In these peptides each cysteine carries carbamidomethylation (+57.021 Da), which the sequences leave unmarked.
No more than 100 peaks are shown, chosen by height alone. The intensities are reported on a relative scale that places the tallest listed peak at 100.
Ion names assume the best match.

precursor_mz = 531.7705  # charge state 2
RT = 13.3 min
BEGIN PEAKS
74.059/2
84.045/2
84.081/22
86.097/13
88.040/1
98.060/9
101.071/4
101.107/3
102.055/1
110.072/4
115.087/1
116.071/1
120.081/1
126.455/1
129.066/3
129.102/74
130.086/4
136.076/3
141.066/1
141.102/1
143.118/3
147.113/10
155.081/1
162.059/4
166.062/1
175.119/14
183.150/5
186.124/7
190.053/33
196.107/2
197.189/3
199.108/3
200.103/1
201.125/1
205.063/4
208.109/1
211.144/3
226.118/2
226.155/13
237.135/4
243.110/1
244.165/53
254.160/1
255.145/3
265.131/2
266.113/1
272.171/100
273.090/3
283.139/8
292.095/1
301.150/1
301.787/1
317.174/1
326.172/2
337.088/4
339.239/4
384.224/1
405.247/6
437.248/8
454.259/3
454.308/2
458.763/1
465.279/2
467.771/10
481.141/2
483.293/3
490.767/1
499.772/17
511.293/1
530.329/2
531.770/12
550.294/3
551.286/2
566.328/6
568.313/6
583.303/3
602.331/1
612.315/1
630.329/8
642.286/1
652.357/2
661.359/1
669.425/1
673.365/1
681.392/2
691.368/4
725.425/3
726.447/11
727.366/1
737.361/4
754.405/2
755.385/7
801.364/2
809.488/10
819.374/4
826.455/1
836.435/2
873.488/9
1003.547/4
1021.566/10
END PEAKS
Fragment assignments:
- y1, 147.113
- y2, 244.165
- y6, 669.425
- y7, 726.447
- y8, 873.488
- y8++, 437.248
- b1, 190.053
- b2, 337.088
- b4, 481.141
- b7, 819.374
- y1-H2O, 129.102
- y1-NH3, 130.086
- y2-H2O, 226.155
- y3-H2O, 339.239
- y8-CH4SO, 809.488
- y8-CH4SO++, 405.247
- b2-CH4SO, 273.090
- b6-CH4SO, 642.286
- b7-H2O, 801.364
- a1, 162.059
- precursor-CH4SO++, 499.772
- precursor++, 531.770
- M(ox)GS internal, 292.095
- immonium K-NH3, 84.081
- immonium L/I, 86.097
- immonium K, 101.107
Best hit: (ac)-M(ox)M(ox)GSKPIPK
Estimated confidence: secure, 99%
Elemental formula: C45H79N11O14S2
Theoretical neutral mass: 1061.5249 Da
Precursor error: +1.4 ppm
Share of listed intensity explained: 51%
Protein: Kinase (SMACR_01035, A0A8S8ZUU4)
Protein positions: 1-9
Organism: Sordaria macrospora
Measured neutral mass: 1061.526 Da

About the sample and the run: Sample species: Sordaria macrospora. The sample: strain: R19027 (wild type); genotype: wild type; genome: PRJNA391581; material: mycelium; time: 7 days; medium: BMM liquid medium; method: trypsin digestion, pH 8. Cleavage enzyme: trypsin.